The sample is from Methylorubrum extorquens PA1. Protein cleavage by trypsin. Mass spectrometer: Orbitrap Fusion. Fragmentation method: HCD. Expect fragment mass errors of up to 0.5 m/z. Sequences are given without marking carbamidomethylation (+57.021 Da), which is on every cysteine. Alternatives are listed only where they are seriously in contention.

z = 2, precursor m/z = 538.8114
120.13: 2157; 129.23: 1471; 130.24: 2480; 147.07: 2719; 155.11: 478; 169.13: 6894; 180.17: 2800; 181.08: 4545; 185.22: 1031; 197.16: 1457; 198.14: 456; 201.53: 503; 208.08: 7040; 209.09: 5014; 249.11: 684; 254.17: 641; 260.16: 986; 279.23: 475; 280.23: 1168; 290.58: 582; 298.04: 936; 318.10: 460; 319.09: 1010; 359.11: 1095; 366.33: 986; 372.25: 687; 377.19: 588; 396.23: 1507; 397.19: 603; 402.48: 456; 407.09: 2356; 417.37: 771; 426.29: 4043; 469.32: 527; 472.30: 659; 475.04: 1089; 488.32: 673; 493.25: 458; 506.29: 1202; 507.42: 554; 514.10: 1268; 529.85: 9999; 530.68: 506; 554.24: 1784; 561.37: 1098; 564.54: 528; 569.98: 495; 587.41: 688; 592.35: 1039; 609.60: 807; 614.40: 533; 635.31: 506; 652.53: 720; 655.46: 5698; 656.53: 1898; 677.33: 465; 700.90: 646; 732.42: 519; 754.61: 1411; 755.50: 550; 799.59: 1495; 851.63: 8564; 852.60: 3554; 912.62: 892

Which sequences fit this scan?
QPPVTFFLK (prob. 99%)

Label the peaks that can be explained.
120.13 (F immonium) | 129.23 (y1-H2O) | 147.07 (y1) | 208.08 (b2-H2O) | 260.16 (y2) | 407.09 (y3) | 426.29 (y7^2) | 475.04 (y8^2) | 506.29 (b5-NH3) | 507.42 (b5-NH3 iso1) | 529.85 (prec-H2O^2) | 554.24 (y4) | 655.46 (y5) | 656.53 (y5 iso1) | 754.61 (y6) | 755.50 (y6 iso1) | 851.63 (y7) | 852.60 (y7 iso1) | 912.62 (b8-H2O)

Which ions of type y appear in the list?
y1, y2, y3, y4, y5, y6, y7 and y8.